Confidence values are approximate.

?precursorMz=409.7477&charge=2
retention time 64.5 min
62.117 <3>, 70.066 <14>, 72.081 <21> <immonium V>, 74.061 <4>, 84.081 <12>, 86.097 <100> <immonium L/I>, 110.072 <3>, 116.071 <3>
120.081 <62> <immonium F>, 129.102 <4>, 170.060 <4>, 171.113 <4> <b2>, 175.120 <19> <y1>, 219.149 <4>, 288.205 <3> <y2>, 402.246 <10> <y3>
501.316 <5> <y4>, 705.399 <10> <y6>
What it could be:
- LGFVNLR - 0.99
Mods: none; Molecular formula: C38H63N11O9; Theoretical neutral mass: 817.4810 Da; Precursor error: -0.2 ppm; Bond coverage: 6 of 6

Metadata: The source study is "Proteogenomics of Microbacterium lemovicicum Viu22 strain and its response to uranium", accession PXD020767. Species: Microbacterium sp. LEw-1055. Sample details: strain: Viu22. The peptides come from proteins digested with trypsin. Run on Q Exactive HF.